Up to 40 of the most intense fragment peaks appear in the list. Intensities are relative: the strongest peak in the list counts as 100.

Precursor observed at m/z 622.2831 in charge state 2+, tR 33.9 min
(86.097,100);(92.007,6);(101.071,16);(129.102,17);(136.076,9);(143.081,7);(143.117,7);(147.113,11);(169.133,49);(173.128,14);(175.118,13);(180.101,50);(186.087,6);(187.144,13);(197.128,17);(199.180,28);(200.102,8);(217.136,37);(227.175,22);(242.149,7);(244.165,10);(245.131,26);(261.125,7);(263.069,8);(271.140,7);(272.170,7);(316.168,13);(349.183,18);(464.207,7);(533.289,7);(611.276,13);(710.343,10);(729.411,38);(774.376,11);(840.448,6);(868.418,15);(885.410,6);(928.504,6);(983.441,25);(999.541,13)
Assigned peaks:
- imm. L/I, 86.097
- y1, 175.118
- b2-CH4SO, 197.128
- b2, 261.125
- y3, 349.183
- y4, 464.207
- y5, 611.276
- y6, 710.343
- y8, 868.418
- y9, 983.441
ID: LM(+15.99)DGTVFDSSR (prob. 0.99)
Mods: oxidation on M2
Theoretical neutral mass: 1242.5551 Da
Error: -2.7 ppm
Intensity explained: 33%
Bonds covered: 7 of 10
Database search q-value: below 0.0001
Protein: peptidylprolyl isomerase (PANT1444_LOCUS14885, A0A7S0EZY9)
Location: 80-90
Observed mass: 1242.552 Da
Order not shown by the fragments: L1-M2, G4-T5

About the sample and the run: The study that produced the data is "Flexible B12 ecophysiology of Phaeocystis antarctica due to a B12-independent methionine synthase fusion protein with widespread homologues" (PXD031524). Biological source: Phaeocystis antarctica. The protease used was trypsin. Recorded on Q Exactive.